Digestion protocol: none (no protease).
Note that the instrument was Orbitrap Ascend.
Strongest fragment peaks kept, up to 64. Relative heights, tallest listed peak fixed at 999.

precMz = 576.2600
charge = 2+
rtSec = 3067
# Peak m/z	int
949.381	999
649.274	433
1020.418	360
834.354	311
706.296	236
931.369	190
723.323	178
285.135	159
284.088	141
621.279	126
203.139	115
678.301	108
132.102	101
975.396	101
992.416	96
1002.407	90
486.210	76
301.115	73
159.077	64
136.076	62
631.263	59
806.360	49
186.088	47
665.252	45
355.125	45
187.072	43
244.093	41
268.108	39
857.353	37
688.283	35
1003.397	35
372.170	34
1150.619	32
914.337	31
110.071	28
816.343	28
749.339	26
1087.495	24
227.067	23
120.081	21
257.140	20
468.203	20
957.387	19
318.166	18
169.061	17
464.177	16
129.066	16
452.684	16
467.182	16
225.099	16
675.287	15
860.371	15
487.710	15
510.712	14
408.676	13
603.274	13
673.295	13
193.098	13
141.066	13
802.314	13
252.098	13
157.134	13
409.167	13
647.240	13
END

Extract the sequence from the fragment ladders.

The 2+ precursor ion, m/z 576.2600, has neutral mass 1150.505 Da.

y ions in order from the C-terminus, measured from water plus a proton (19.018):
y1 132.102: +113.084 = L/I
y2 203.139: +71.037 = A
y3 318.166: +115.027 = D
Going from the last y ion to the whole peptide (MH+): 833.35 = an unread stretch

In the b series, reading runs from the N-terminus and begins at a proton (1.007):
b2 285.135: +284.128 = a gap consistent with F + H
b3 372.170: +87.035 = S
b? 486.210: +114.040 = a gap consistent with N, or G + G
b? 649.274: +163.064 = Y
b? 706.296: +57.022 = G
b? 834.354: +128.058 = Q
b? 949.381: +115.027 = D
b? 1020.418: +71.037 = A
The whole peptide (MH+ - H2O) lies 113.08 above the last b ion, matching L/I

Sequence with mass gaps: [284.128]S[114.040]YGQDAL. L is written for L/I.

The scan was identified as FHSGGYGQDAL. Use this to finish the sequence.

The gap of 284.128 is FH, calculated 284.127.
The gap of 114.040 is GG, calculated 114.043.
Calculated mass 1150.504 Da; observed 1150.505 Da.

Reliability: 99%
Peak labels: y(1) (132.102) | y(2) (203.139) | y(3) (318.166) | b(2) (285.135) | b(3) (372.170) | b(5) (486.210) | b(6) (649.274) | b(7) (706.296) | b(8) (834.354) | b(9) (949.381) | b(10) (1020.418) | b(10)^2 (510.712) | b(5)-H2O (468.203) | b(6)-H2O (631.263) | b(7)-H2O (688.283) | b(8)-H2O (816.343) | b(8)-H2O^2 (408.676) | b(8)-NH3^2 (409.167) | b(9)-H2O (931.369) | b(10)-H2O (1002.407) | b(10)-NH3 (1003.397) | a(2) (257.140) | a(6) (621.279) | a(7) (678.301) | a(8) (806.360) | a(10) (992.416) | DA-CO internal (159.077) | GQ internal (186.088) | DA internal (187.072) | HS internal (225.099) | QD internal (244.093) | GQD internal (301.115) | YGQD internal (464.177) | Imm-H (110.071) | Imm-F (120.081) | Imm-Y (136.076)